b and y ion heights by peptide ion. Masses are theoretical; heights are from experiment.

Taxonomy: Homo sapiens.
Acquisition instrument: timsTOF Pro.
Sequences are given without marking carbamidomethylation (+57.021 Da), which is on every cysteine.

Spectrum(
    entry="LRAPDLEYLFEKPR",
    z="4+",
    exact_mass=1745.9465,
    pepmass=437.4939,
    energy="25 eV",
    peak_list=[(958.499,47,"b8"),(952.525,93,"y7"),(795.436,42,"b7"),(789.462,199,"y6"),(676.378,626,"y5"),(666.393,453,"b6"),(597.830,212,"y9++"),(553.309,999,"b5"),(541.287,114,"y8++"),(536.295,114,"b9++"),(529.309,212,"y4"),(476.766,186,"y7++"),(438.282,42,"b4"),(400.267,300,"y3"),(395.235,313,"y6++"),(341.230,182,"b3"),(338.692,161,"y5++"),(277.158,106,"b5++"),(272.172,85,"y2"),(270.192,144,"b2"),(135.600,42,"b2++")]
)

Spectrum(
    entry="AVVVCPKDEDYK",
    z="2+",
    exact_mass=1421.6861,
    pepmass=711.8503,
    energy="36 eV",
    peak_list=[(1252.588,62,"y10"),(1153.519,379,"y9"),(1113.525,62,"b10"),(1054.451,230,"y8"),(998.498,62,"b9"),(894.420,596,"y7"),(797.368,62,"y6"),(669.273,298,"y5"),(554.246,68,"y4"),(425.203,298,"y3"),(369.250,205,"b4"),(310.176,999,"y2"),(270.181,304,"b3")]
)

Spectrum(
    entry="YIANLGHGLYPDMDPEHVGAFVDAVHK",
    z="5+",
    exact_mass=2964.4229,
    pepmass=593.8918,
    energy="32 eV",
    peak_list=[(1179.627,82,"y11"),(1167.552,130,"y21++"),(1102.568,116,"b10"),(1099.023,34,"y20++"),(1042.568,147,"y10"),(1040.483,164,"b19++"),(1013.970,78,"y18++"),(1011.973,102,"b18++"),(943.500,72,"y9"),(939.505,205,"b9"),(932.438,170,"y17++"),(886.478,75,"y8"),(883.912,208,"y16++"),(826.421,355,"b8"),(826.398,75,"y15++"),(815.441,99,"y7"),(769.399,136,"b7"),(760.878,232,"y14++"),(703.365,341,"y13++"),(668.373,631,"y6"),(632.340,126,"b6"),(590.317,222,"y11++"),(569.304,999,"y5"),(551.788,99,"b10++"),(521.788,177,"y10++"),(472.253,266,"y9++"),(470.256,215,"b9++"),(462.235,194,"b4"),(454.277,225,"y4"),(413.714,126,"b8++"),(408.224,167,"y7++"),(383.240,276,"y3"),(348.192,34,"b3"),(285.156,82,"y5++"),(284.172,266,"y2"),(277.155,150,"b2")]
)

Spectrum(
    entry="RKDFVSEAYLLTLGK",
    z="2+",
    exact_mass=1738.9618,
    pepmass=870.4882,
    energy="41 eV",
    peak_list=[(1536.842,154,"b13"),(1322.710,178,"b11"),(1209.626,259,"b10"),(1096.542,214,"b9"),(933.479,198,"b8"),(862.442,138,"b7"),(807.497,182,"y7"),(733.399,146,"b6"),(646.367,239,"b5"),(644.434,186,"y6"),(547.299,113,"b4"),(531.350,44,"y5"),(418.266,999,"y4"),(400.230,602,"b3"),(317.218,255,"y3"),(285.203,146,"b2"),(204.134,101,"y2")]
)

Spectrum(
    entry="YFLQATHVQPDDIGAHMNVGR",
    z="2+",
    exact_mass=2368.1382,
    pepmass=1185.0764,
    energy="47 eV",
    peak_list=[(1281.600,999,"y12"),(1185.605,929,"b10"),(1184.548,844,"y11"),(960.494,141,"b8"),(861.425,324,"b7"),(311.139,760,"b2")]
)

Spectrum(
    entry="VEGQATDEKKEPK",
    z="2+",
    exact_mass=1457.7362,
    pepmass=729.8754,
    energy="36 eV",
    peak_list=[(1230.632,305,"y11"),(1215.585,999,"b11"),(974.515,166,"y8"),(873.468,389,"y7"),(758.441,375,"y6"),(629.398,708,"y5"),(244.166,416,"y2")]
)

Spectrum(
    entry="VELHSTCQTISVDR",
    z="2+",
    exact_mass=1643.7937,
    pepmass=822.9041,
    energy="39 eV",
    peak_list=[(1355.662,116,"b12"),(1303.606,263,"y11"),(1256.594,221,"b11"),(1169.562,231,"b10"),(1166.547,515,"y10"),(1079.515,231,"y9"),(1056.478,137,"b9"),(978.467,126,"y8"),(955.430,242,"b8"),(827.372,105,"b7"),(818.437,105,"y7"),(690.378,116,"y6"),(667.341,505,"b6"),(589.330,442,"y5"),(566.293,715,"b5"),(479.261,725,"b4"),(476.246,999,"y4"),(389.214,799,"y3"),(229.118,105,"b2")]
)

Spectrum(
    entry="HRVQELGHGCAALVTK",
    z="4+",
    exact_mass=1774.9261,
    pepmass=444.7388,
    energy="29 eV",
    peak_list=[(1014.523,132,"b9"),(957.501,72,"b8"),(820.442,856,"b7"),(819.439,377,"y8"),(763.421,60,"b6"),(762.418,132,"y7"),(658.817,634,"b12++"),(650.337,766,"b5"),(623.299,598,"b11++"),(602.387,263,"y6"),(587.780,999,"b10++"),(563.805,155,"y11++"),(531.350,239,"y5"),(521.294,233,"b4"),(507.765,951,"b9++"),(479.254,526,"b8++"),(478.753,329,"y9++"),(460.313,305,"y4"),(410.725,335,"b7++"),(382.214,293,"b6++"),(347.229,299,"y3"),(325.672,544,"b5++"),(294.167,275,"b2"),(248.160,670,"y2")]
)

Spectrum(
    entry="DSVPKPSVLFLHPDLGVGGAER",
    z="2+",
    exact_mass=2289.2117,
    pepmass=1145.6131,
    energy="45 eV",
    peak_list=[(1220.638,999,"y12"),(970.495,906,"y10"),(923.520,558,"b9"),(810.436,558,"b8"),(758.416,232,"y8")]
)

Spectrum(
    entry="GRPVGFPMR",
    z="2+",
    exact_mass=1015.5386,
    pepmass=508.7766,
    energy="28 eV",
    peak_list=[(842.434,354,"b8"),(803.423,999,"y7"),(706.370,291,"y6"),(614.341,583,"b6"),(607.302,552,"y5"),(550.281,135,"y4"),(467.272,531,"b5"),(403.212,708,"y3"),(306.159,385,"y2"),(214.130,479,"b2")]
)